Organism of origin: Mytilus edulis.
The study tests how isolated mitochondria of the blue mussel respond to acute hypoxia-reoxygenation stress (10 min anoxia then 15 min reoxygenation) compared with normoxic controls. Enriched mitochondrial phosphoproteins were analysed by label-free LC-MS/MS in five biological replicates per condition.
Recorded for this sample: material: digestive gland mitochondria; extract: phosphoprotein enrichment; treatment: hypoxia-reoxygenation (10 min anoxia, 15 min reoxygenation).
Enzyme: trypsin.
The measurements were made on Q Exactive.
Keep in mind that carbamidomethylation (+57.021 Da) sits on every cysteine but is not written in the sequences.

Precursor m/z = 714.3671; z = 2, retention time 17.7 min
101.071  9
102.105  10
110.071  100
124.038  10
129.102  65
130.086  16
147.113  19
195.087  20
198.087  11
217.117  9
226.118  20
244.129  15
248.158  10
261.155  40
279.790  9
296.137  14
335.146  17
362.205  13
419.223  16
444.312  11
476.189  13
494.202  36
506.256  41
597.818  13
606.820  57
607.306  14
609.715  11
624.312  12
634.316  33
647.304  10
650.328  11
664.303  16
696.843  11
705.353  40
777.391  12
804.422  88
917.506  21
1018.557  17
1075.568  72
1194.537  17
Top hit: QSHGTIGLQSGTNK (confident)
Calculated monoisotopic mass: 1426.7165 Da
Error: +2.2 ppm
Matched intensity: 84%
Cleavages seen: 12 of 13
Protein: Transgelin (MEDL_50287, A0A8S3UAI8)
Organism: Mytilus edulis
Ion assignments:
101.071	a1
110.071	Imm-H
129.102	y1-H2O
130.086	y1-NH3
147.113	y1
195.087	internal HG
198.087	b2-H2O
244.129	y2-NH3
261.155	y2
296.137	internal HGT
335.146	b3-H2O
362.205	y3
419.223	y4
494.202	b5-NH3
506.256	y5
597.818	y12-H2O(2+)
606.820	y12(2+)
624.312	b6
634.316	y6
650.328	y13(2+)
664.303	b7-NH3
705.353	p-H2O(2+)
777.391	b8-NH3
804.422	y8
917.506	y9
1018.557	y10
1075.568	y11